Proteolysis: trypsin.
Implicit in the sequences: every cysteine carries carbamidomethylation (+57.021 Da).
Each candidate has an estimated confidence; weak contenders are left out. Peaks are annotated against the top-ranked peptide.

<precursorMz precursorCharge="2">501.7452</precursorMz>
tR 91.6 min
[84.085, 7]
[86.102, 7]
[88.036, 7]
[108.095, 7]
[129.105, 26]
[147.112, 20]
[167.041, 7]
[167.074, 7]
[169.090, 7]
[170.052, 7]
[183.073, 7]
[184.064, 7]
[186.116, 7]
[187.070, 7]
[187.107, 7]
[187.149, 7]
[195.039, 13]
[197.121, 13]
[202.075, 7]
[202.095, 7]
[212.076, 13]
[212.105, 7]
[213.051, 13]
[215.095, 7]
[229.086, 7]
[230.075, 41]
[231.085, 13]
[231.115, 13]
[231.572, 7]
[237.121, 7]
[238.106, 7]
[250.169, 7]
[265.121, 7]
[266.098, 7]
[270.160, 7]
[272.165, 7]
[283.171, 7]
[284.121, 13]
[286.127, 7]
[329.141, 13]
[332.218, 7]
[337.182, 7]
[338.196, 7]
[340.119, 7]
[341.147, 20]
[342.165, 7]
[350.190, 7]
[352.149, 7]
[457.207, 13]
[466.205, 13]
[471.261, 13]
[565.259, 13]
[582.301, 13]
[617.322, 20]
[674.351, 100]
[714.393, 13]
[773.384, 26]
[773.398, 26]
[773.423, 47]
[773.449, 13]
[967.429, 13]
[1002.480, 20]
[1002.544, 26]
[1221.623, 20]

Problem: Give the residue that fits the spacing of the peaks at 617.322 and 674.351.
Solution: Difference 57.029, in line with glycine (G) (residue mass 57.021).

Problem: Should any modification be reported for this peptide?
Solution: Negative.

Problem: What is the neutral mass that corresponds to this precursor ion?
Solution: In daltons, 1001.476, from (m/z − 1.00728) × 2.

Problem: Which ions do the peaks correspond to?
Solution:
y1+ +K: 147.112
y5+: 617.322
y6+ +G: 674.351
y7+ +V: 773.423
b2+ +DN: 230.075
b3+ +V: 329.141
y1-H2O+: 129.105
y4-NH3+: 471.261
b2-NH3+: 213.051
a1+: 88.036
prec+: 1002.480

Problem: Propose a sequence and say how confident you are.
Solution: DNVGENNLK, probability 99%

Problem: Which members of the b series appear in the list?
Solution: b2 and b3.

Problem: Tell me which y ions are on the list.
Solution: y1, y5, y6 and y7.

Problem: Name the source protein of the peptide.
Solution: NADH-quinone oxidoreductase subunit G (EGM89_05315, A0AB74KLD8, Helicobacter pylori), residues 155 to 163; the same sequence is also encoded elsewhere (other genes: 35).